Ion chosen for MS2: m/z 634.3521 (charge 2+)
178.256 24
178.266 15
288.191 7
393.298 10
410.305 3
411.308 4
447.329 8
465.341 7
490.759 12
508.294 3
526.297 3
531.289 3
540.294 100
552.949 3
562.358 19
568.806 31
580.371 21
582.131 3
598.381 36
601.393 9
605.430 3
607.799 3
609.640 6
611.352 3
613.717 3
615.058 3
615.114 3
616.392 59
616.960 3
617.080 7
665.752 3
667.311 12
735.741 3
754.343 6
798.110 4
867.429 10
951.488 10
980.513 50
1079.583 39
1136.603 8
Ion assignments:
m/z 288.191: y3 +VGI
m/z 601.393: y6 +SLL
m/z 667.311: b5
m/z 754.343: b6 +S
m/z 867.429: b7 +L
m/z 980.513: b8 +L
m/z 490.759: b8++
m/z 1079.583: b9 +V
m/z 540.294: b9++
m/z 1136.603: b10 +G
m/z 568.806: b10++
m/z 531.289: b9-H2O++
Sequences that fit: {"KLM(+15.99)DYSLLVGI": "tentative, 50%", "KIM(+15.99)DYSLLVGI": "tentative, 50%"}
The I/L forms fit the peaks equally well.

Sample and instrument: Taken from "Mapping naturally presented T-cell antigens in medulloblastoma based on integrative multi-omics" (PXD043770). Sample: Homo sapiens. Sample details: material: brain tumor tissue; clinical group: medulloblastoma; extract: HLA class I immunoprecipitation (W6/32). No protease step here; the peptides were measured undigested. For these measurements the instrument was Orbitrap Fusion Lumos and fragmentation was done by CID.